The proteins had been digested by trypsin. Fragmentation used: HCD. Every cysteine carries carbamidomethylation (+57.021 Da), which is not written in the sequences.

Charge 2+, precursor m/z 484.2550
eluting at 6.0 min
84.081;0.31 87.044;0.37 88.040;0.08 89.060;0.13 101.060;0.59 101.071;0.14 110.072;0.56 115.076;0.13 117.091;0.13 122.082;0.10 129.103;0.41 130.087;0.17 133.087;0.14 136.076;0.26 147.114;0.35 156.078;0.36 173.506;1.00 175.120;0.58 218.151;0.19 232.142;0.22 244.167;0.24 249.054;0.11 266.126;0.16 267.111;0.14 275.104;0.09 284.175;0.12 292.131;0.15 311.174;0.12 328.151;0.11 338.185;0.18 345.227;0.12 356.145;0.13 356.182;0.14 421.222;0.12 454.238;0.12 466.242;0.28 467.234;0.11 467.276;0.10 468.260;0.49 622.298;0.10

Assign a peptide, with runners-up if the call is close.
{"HQQEVQAK": "98%"}

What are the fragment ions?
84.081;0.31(immonium K-NH3) 87.044;0.37(?) 88.040;0.08(?) 89.060;0.13(?) 101.060;0.59(?) 101.071;0.14(immonium Q) 110.072;0.56(immonium H) 115.076;0.13(?) 117.091;0.13(?) 122.082;0.10(?) 129.103;0.41(y1-H2O+) 130.087;0.17(y1-NH3+) 133.087;0.14(?) 136.076;0.26(?) 147.114;0.35(y1+) 156.078;0.36(?) 173.506;1.00(?) 175.120;0.58(?) 218.151;0.19(y2+) 232.142;0.22(?) 244.167;0.24(?) 249.054;0.11(?) 266.126;0.16(b2+) 267.111;0.14(?) 275.104;0.09(?) 284.175;0.12(?) 292.131;0.15(?) 311.174;0.12(?) 328.151;0.11(?) 338.185;0.18(?) 345.227;0.12(?) 356.145;0.13(?) 356.182;0.14(?) 421.222;0.12(?) 454.238;0.12(?) 466.242;0.28(?) 467.234;0.11(?) 467.276;0.10(?) 468.260;0.49(?) 622.298;0.10(b5+)

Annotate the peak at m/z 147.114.
m/z: 147.114 | Ion: y1+ | Description: the last residue (K), charge 1+

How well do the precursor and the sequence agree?
The calculated m/z comes out at 484.2514, for an error of +7.4 ppm.